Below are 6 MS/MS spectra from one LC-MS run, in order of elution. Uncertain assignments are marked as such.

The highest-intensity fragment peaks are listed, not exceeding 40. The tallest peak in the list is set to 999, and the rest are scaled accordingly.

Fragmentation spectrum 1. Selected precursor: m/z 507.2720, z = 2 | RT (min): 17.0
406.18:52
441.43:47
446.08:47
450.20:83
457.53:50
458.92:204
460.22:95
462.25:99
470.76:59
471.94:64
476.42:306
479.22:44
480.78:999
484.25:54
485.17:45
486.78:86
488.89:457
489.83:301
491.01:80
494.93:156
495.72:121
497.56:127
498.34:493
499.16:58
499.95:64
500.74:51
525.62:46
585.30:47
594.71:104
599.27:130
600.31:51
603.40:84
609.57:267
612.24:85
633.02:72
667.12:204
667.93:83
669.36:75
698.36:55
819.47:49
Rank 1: SDIVHTVSR
Assignment confidence: more likely than not
Neutral mass: 1012.529 Da
Fragment assignments:
406.18:52 "unknown"
441.43:47 "unknown"
446.08:47 "unknown"
450.20:83 "unknown"
457.53:50 "unknown"
458.92:204 "unknown"
460.22:95 "unknown"
462.25:99 "y4"
470.76:59 "unknown"
471.94:64 "unknown"
476.42:306 "unknown"
479.22:44 "unknown"
480.78:999 "unknown"
484.25:54 "unknown"
485.17:45 "unknown"
486.78:86 "unknown"
488.89:457 "unknown"
489.83:301 "unknown"
491.01:80 "unknown"
494.93:156 "unknown"
495.72:121 "unknown"
497.56:127 "unknown"
498.34:493 "parent-H2O 2+"
499.16:58 "unknown"
499.95:64 "unknown"
500.74:51 "unknown"
525.62:46 "unknown"
585.30:47 "unknown"
594.71:104 "unknown"
599.27:130 "y5"
600.31:51 "y5 isotope"
603.40:84 "unknown"
609.57:267 "unknown"
612.24:85 "unknown"
633.02:72 "unknown"
667.12:204 "unknown"
667.93:83 "unknown"
669.36:75 "unknown"
698.36:55 "y6"
819.47:49 "unknown"

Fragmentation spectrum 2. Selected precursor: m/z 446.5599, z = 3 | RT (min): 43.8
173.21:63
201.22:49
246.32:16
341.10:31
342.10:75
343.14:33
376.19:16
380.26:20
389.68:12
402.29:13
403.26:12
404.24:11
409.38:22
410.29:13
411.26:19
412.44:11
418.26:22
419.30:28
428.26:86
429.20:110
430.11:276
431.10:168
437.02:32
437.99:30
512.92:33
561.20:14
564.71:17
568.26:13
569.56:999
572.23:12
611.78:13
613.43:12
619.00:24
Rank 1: TVLEHWYFSR
Assignment confidence: more likely than not
Neutral mass: 1336.658 Da
Fragment assignments:
173.21:63 "a2"
201.22:49 "b2"
246.32:16 "unknown"
341.10:31 "unknown"
342.10:75 "unknown"
343.14:33 "unknown"
376.19:16 "unknown"
380.26:20 "unknown"
389.68:12 "unknown"
402.29:13 "unknown"
403.26:12 "unknown"
404.24:11 "unknown"
409.38:22 "y3"
410.29:13 "unknown"
411.26:19 "unknown"
412.44:11 "unknown"
418.26:22 "unknown"
419.30:28 "unknown"
428.26:86 "unknown"
429.20:110 "unknown"
430.11:276 "unknown"
431.10:168 "unknown"
437.02:32 "unknown"
437.99:30 "unknown"
512.92:33 "y7 2+"
561.20:14 "unknown"
564.71:17 "unknown"
568.26:13 "unknown"
569.56:999 "y8 2+"
572.23:12 "unknown"
611.78:13 "unknown"
613.43:12 "unknown"
619.00:24 "y9 2+"

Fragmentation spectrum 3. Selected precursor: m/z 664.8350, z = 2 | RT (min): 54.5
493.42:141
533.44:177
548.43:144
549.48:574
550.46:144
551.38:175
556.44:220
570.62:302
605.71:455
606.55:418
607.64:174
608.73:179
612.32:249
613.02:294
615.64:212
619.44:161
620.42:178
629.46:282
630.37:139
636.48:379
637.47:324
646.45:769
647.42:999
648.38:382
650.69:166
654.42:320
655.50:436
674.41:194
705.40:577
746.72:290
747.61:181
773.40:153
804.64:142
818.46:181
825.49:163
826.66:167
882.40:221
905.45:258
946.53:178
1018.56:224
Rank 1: YFLSIGDWTAR
Assignment confidence: highly likely
Modified residues: none
Bonds covered: 6 of 10
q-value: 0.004
Neutral mass: 1327.655 Da
Fragment assignments:
493.42:141 "unknown"
533.44:177 "y4"
548.43:144 "unknown"
549.48:574 "unknown"
550.46:144 "unknown"
551.38:175 "unknown"
556.44:220 "unknown"
570.62:302 "unknown"
605.71:455 "unknown"
606.55:418 "unknown"
607.64:174 "unknown"
608.73:179 "unknown"
612.32:249 "unknown"
613.02:294 "unknown"
615.64:212 "unknown"
619.44:161 "unknown"
620.42:178 "unknown"
629.46:282 "unknown"
630.37:139 "unknown"
636.48:379 "unknown"
637.47:324 "unknown"
646.45:769 "unknown"
647.42:999 "unknown"
648.38:382 "y5"
650.69:166 "unknown"
654.42:320 "unknown"
655.50:436 "unknown"
674.41:194 "unknown"
705.40:577 "y6"
746.72:290 "unknown"
747.61:181 "unknown"
773.40:153 "unknown"
804.64:142 "unknown"
818.46:181 "y7"
825.49:163 "unknown"
826.66:167 "unknown"
882.40:221 "unknown"
905.45:258 "y8"
946.53:178 "unknown"
1018.56:224 "y9"

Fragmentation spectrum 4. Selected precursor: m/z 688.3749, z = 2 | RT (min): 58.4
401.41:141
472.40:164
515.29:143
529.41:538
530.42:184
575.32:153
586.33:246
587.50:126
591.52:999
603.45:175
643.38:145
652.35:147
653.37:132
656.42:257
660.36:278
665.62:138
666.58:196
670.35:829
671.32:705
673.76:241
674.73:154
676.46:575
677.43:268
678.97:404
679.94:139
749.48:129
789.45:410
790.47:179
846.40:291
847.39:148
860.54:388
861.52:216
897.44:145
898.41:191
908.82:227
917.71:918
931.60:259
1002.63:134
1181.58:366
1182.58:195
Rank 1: DQEAAALFGALLR at M+1
Assignment confidence: highly likely
Modified residues: none
Bonds covered: 8 of 12
Neutral mass: 1374.735 Da (M+1 peak)
Fragment assignments:
401.41:141 "y3"
472.40:164 "y4"
515.29:143 "b5"
529.41:538 "y5"
530.42:184 "y5 isotope"
575.32:153 "unknown"
586.33:246 "b6"
587.50:126 "b6 isotope"
591.52:999 "unknown"
603.45:175 "unknown"
643.38:145 "unknown"
652.35:147 "unknown"
653.37:132 "unknown"
656.42:257 "unknown"
660.36:278 "unknown"
665.62:138 "unknown"
666.58:196 "unknown"
670.35:829 "unknown"
671.32:705 "unknown"
673.76:241 "unknown"
674.73:154 "unknown"
676.46:575 "y6"
677.43:268 "y6 isotope"
678.97:404 "parent-H2O 2+"
679.94:139 "unknown"
749.48:129 "unknown"
789.45:410 "y7"
790.47:179 "y7 isotope"
846.40:291 "b8"
847.39:148 "b8 isotope"
860.54:388 "y8"
861.52:216 "y8 isotope"
897.44:145 "unknown"
898.41:191 "unknown"
908.82:227 "unknown"
917.71:918 "unknown"
931.60:259 "y9"
1002.63:134 "y10"
1181.58:366 "unknown"
1182.58:195 "unknown"

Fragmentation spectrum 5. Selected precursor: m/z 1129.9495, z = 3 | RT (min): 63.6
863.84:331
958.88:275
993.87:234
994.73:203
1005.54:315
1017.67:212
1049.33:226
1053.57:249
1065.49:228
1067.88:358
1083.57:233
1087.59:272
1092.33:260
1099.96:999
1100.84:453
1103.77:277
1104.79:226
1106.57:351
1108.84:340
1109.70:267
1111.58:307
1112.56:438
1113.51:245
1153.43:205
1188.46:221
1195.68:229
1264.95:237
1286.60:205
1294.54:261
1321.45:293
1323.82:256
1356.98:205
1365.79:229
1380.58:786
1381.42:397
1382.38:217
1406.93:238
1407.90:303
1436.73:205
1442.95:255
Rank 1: unknown
Neutral mass: 3386.827 Da

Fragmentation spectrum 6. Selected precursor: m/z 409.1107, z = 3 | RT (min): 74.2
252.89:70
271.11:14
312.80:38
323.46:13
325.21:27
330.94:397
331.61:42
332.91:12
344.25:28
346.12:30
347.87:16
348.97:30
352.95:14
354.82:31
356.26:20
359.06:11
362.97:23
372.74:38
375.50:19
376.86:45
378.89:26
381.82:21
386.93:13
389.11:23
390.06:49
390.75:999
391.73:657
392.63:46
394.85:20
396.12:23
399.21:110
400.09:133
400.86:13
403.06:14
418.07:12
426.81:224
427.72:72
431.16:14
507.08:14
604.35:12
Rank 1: none found
Neutral mass: 1224.310 Da

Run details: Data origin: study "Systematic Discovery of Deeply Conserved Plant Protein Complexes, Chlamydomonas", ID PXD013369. Material from Chlamydomonas reinhardtii was analysed. Experimental condition: run type: fraction series; material: whole cells; fraction: 50. The enzyme used for digestion was trypsin. Spectra were acquired by CID fragmentation. Fragment masses are of low resolution, good to about 0.5 m/z.